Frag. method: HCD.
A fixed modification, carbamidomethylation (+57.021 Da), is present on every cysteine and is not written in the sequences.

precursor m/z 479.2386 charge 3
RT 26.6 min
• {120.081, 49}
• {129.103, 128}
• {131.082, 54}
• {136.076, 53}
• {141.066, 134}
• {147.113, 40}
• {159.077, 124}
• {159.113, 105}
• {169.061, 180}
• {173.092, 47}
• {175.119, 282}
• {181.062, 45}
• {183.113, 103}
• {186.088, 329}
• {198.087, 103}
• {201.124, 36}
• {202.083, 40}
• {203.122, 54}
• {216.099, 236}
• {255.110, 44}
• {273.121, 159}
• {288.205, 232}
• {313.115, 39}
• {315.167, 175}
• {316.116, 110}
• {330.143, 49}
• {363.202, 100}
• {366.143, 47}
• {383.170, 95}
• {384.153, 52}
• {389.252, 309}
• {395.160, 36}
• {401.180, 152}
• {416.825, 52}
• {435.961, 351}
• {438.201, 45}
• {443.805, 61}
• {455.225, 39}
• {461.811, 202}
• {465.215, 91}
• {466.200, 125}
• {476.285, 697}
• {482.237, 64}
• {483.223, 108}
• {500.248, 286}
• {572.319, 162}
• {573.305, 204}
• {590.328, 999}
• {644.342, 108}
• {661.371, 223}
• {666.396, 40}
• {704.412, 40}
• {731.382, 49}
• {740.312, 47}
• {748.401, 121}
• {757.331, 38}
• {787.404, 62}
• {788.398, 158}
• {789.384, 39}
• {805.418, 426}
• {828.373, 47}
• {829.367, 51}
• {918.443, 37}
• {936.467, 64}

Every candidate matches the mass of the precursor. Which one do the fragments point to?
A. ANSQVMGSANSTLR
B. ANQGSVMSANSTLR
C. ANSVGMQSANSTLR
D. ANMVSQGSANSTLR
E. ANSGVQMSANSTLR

Which one? A, ANSQVMGSANSTLR.

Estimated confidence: 0.99
Marked peaks:
* 131.082 = int(SA-CO)
* 141.066 = int(SA-H2O)
* 159.077 = int(SA)
* 169.061 = b(2)-NH3
* 175.119 = y(1)
* 186.088 = b(2)
* 198.087 = int(SQ-H2O)
* 202.083 = int(NS)
* 216.099 = int(SQ)
* 255.110 = b(3)-H2O
* 273.121 = b(3)
* 288.205 = y(2)
* 315.167 = int(SQV)
* 330.143 = int(NSQ)
* 383.170 = b(4)-H2O
* 384.153 = b(4)-NH3
* 389.252 = y(3)
* 401.180 = b(4)
* 476.285 = y(4)
* 482.237 = b(5)-H2O
* 483.223 = b(5)-NH3
* 500.248 = b(5)
* 572.319 = y(5)-H2O
* 573.305 = y(5)-NH3
* 590.328 = y(5)
* 644.342 = y(6)-NH3
* 661.371 = y(6)
* 748.401 = y(7)
* 757.331 = b(8)-H2O
* 787.404 = y(8)-H2O
* 788.398 = y(8)-NH3
* 805.418 = y(8)
* 828.373 = b(9)-H2O
* 918.443 = y(9)-H2O
* 936.467 = y(9)